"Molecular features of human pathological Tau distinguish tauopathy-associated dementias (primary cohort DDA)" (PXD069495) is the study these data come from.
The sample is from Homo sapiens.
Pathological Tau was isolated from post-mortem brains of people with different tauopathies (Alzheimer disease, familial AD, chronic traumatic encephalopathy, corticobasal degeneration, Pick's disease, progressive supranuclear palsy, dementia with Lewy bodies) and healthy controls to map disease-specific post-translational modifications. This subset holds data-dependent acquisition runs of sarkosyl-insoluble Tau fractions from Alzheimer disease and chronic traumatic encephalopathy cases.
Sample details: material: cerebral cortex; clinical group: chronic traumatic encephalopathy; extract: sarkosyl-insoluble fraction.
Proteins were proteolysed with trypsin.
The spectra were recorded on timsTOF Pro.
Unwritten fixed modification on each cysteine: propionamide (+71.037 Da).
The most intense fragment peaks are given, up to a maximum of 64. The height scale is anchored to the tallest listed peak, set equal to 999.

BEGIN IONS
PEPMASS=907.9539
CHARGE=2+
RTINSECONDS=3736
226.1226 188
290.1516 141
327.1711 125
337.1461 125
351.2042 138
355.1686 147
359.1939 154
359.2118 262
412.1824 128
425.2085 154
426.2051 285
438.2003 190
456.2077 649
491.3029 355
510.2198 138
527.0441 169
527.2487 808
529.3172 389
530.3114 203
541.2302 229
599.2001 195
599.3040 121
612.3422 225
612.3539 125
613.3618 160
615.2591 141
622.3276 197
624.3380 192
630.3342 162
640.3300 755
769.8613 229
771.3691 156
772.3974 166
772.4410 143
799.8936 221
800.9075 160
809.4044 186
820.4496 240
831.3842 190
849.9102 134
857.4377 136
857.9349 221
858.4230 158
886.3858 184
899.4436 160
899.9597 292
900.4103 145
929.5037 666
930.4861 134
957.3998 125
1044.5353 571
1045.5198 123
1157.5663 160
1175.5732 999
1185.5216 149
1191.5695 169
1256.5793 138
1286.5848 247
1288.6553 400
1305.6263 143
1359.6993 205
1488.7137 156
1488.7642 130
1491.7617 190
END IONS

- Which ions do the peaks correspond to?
  y5 (529.3172) | y9 (929.5037) | y10 (1044.5353) | y11 (1175.5732) | y12 (1288.6553) | y13 (1359.6993) | y14 (1488.7137) | y16++ (857.4377) | b3 (327.1711) | b4 (456.2077) | b5 (527.2487) | b6 (640.3300) | b7 (771.3691) | b8 (886.3858) | b12 (1286.5848) | y11-H2O (1157.5663) | y15-H2O++ (799.8936) | b4-H2O (438.2003) | b5-NH3 (510.2198) | b6-H2O (622.3276) | p-NH3++ (899.4436) | y16++ M+1 (857.9349)

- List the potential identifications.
  * TPQEAIMDGTEIAVSPR: secure

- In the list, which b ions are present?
  b3, b4, b5, b6, b7, b8 and b12.

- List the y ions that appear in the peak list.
  y5, y9, y10, y11, y12, y13, y14 and y16.

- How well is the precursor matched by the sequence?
  The m/z should be 907.9513 in theory, so the error is +2.9 ppm.

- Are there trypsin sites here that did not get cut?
  None.